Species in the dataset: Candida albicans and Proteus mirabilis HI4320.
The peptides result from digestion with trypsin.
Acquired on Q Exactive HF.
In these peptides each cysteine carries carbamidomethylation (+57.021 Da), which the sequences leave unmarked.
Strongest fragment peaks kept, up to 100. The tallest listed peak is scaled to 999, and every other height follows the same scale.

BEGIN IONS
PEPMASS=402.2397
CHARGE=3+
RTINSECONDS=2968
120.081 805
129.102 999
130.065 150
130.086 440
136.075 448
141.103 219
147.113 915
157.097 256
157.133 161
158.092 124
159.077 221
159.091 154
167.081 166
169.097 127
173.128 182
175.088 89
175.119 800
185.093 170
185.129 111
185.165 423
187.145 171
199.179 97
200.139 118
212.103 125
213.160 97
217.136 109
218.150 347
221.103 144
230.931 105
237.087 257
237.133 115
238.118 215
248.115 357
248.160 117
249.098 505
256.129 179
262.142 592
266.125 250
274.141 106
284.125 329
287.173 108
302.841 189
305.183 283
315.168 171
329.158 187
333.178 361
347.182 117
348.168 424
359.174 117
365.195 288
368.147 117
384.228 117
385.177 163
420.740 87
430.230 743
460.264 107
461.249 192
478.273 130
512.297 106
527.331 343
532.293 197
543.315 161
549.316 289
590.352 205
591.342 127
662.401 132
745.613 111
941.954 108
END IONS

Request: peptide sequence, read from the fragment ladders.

The precursor has m/z 402.2397 and charge 3+, which gives a neutral mass of 1203.697 Da.

y ions: C-terminus first, starting mass water plus a proton (19.018):
y1 147.113: +128.095 = K
y2 262.142: +115.029 = D
y3 333.178: +71.036 = A
y4 430.230: +97.052 = P
y5 543.315: +113.085 = L/I
From: last y ion; to: whole peptide (MH+); difference: 661.39 = an unresolved gap

b series read N-terminus first; origin at a proton (1.007):
b2 266.125: +265.118 = maybe H + Q; order not shown
b3 365.195: +99.070 = V
b5 549.316: +184.121 = maybe A + L/I; order not shown
b6 662.401: +113.085 = L/I

These singly charged ions give only part of the sequence: {265.118}V{184.121}LLPADK. L stands for leucine or isoleucine, which have the same mass.

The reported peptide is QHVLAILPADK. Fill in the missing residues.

QH weighs 265.117, for the gap of 265.118.
LA weighs 184.121, for the gap of 184.121.
Peptide mass: 1203.698 Da (calculated).

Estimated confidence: very strong
Annotated peaks:
  129.102 y1-H2O
  130.086 y1-NH3
  147.113 y1
  248.115 b2-H2O
  249.098 b2-NH3
  262.142 y2
  266.125 b2
  284.125 internal PAD
  315.168 y3-H2O
  333.178 y3
  347.182 b3-H2O
  348.168 b3-NH3
  365.195 b3
  430.230 y4
  460.264 b4-H2O
  461.249 b4-NH3
  532.293 b5-NH3
  543.315 y5
  549.316 b5
  662.401 b6